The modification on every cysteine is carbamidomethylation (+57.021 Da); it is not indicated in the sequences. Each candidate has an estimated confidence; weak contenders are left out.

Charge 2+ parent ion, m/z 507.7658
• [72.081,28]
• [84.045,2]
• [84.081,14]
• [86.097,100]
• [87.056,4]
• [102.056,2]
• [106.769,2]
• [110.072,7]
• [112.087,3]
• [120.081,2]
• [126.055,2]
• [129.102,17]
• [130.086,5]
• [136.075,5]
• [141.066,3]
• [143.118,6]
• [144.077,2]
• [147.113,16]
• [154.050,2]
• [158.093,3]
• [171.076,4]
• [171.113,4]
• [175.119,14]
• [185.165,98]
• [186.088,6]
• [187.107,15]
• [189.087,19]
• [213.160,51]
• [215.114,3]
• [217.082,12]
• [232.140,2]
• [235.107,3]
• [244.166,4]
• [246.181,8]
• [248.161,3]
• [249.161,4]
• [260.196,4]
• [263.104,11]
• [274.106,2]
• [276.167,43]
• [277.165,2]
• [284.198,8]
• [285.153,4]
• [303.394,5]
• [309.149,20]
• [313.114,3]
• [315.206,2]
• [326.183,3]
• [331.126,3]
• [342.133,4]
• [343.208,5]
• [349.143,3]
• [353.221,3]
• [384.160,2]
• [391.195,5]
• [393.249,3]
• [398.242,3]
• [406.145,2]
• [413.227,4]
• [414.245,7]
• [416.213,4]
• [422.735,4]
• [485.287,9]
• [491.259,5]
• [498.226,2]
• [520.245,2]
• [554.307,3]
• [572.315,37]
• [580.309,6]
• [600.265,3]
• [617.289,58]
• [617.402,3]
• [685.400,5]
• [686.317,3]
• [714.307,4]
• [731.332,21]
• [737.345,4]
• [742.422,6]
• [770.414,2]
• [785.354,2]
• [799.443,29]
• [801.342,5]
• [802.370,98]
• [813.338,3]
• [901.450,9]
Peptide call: IVANPEDTR [99%]
Molecular formula: C42H71N13O16
Calculated mass: 1013.5142 Da
Precursor mass error: +2.8 ppm
Intensity explained: 65%
Bonds covered: 6 of 8
From protein: Small ribosomal subunit protein uS15m (MRPS15, P82914)
Protein positions: 115-123
Organism: Homo sapiens
Neutral mass: 1013.517 Da
Order not fixed by the main ion series: I1-V2, P5-E6
Fragment matches: 86.097 is L/I immonium | 802.370 is y7 | 185.165 is a2 | 617.289 is y5 | 213.160 is b2 | 276.167 is y2 | 72.081 is V immonium | 731.332 is y6 | 309.149 is y5++ | 189.087 is DT-CO internal | 175.119 is y1 | 217.082 is DT internal | 284.198 is b3 | 186.088 is AN internal | 143.118 is VA-CO internal | 391.195 is y3 | 87.056 is N immonium | 714.307 is y6-NH3 | 342.133 is PED internal | 171.113 is VA internal | 600.265 is y5-NH3 | 112.087 is R-NH3 immonium | 158.093 is y1-NH3 | 398.242 is b4 | 84.045 is E-H2O immonium | 102.056 is E immonium

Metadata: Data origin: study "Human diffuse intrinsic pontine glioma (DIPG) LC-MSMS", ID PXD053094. This sample is of Homo sapiens origin. Proteolytic enzyme: trypsin. Instrument: Q Exactive HF (fragmentation by HCD).